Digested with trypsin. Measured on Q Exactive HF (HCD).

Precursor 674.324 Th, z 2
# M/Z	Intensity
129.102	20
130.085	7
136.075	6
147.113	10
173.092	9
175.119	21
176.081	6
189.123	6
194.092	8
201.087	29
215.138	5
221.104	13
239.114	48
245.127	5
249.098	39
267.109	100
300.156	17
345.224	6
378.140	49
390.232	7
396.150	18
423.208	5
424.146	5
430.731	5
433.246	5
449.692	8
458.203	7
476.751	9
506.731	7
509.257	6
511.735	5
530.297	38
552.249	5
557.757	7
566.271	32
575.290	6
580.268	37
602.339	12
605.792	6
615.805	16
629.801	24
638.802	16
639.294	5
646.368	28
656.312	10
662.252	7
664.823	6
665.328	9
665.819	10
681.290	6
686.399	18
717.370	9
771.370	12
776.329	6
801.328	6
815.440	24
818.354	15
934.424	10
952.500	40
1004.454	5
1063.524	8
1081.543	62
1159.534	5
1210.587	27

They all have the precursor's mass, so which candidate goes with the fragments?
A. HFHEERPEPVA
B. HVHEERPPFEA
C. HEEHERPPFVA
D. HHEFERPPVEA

Option C.

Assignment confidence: very strong
Interpreted peaks: y2 at 189.123, y4 at 433.246, y5 at 530.297, y6 at 686.399, y7 at 815.440, y8 at 952.500, y8^2 at 476.751, y9 at 1081.543, y10 at 1210.587, y10^2 at 605.792, b2 at 267.109, b3 at 396.150, b5 at 662.252, b6 at 818.354, b7^2 at 458.203, b8^2 at 506.731, b9 at 1159.534, b9^2 at 580.268, b10^2 at 629.801, y9-H2O at 1063.524, b2-H2O at 249.098, b3-H2O at 378.140, b6-NH3 at 801.328, b7-NH3^2 at 449.692, a2 at 239.114, precursor-H2O^2 at 665.328, precursor-NH3^2 at 665.819, int. PF at 245.127, int. HER at 423.208, int. EHER at 552.249